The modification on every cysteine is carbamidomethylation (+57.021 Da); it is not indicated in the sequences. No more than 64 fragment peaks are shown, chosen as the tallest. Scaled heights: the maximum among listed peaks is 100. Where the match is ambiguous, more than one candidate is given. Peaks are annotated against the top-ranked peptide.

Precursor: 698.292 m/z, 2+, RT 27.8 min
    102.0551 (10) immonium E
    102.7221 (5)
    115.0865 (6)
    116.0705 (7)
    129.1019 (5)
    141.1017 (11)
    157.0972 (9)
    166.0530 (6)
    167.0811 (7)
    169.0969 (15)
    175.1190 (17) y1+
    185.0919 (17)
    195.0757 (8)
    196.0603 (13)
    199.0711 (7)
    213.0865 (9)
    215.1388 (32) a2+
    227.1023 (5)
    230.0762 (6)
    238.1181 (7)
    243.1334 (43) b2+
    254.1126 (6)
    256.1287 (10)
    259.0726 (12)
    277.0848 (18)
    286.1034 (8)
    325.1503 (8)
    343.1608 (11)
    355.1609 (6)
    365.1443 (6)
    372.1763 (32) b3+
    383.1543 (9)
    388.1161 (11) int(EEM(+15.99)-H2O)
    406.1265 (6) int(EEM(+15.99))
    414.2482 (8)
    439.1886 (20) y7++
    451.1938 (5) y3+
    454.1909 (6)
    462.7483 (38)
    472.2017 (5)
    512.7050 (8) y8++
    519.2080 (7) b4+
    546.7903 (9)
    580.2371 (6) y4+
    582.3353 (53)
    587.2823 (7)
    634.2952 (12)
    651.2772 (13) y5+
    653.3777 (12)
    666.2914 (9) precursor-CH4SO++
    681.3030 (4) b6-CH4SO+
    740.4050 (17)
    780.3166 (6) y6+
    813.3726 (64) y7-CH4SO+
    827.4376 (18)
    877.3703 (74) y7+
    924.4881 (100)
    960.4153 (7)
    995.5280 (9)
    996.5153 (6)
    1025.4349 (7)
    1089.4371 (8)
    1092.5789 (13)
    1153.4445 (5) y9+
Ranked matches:
* LEEM(+15.99)PEAEM(+15.99)ER, 99%
PTMs: oxidation on M4 and oxidation on M9 | Chemical formula: C55H90N14O24S2 | Calculated mass: 1394.5694 Da | Bond coverage: 8 of 10 | From protein: Uncharacterized protein (D9Q98_004340, A0A9D4TPT2) | Location: 159-169 | Neutral mass: 1394.569 Da

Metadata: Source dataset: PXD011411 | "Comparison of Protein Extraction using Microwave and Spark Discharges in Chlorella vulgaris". Taxon: Chlorella vulgaris. The sample: material: whole cells; treatment: spark discharge; extract: pellet; time: directly processed. The peptides result from digestion with trypsin. Instrument: Q Exactive (fragmentation by HCD).